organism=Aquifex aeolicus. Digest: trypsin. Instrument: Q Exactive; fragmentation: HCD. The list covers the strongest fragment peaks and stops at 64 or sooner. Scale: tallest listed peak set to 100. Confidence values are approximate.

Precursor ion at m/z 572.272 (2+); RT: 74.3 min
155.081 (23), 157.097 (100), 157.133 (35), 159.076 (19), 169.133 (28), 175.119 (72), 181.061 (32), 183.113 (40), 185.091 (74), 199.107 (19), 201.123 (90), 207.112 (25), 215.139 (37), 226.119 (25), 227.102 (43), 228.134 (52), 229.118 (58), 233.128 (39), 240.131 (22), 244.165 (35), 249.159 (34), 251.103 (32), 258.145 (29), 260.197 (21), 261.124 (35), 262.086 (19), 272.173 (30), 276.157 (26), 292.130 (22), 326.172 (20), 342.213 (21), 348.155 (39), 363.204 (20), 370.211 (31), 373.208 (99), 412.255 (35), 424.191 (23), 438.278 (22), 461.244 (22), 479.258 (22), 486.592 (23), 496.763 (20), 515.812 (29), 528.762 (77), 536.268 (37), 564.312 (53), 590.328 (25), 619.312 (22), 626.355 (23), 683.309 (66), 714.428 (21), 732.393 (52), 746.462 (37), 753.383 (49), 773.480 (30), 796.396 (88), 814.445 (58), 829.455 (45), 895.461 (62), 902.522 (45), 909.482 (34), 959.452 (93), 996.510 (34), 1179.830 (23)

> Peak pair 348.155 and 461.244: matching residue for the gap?
The observed gap, 113.089, agrees with the residue mass of leucine or isoleucine (L/I), 113.084.

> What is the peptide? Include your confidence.
SPYLM[Oxidation]YPEK
Match confidence: secure
Other contenders: -

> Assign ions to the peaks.
157.097 a2
373.208 y3
959.452 y7
796.396 y6
528.762 y8 2+
185.091 b2
683.309 y5
895.461 y7-CH4SO
732.393 y6-CH4SO
348.155 b3
536.268 y4
258.145 y2-H2O
276.157 y2
424.191 int. YLM[Oxidation]
619.312 y5-CH4SO
461.244 b4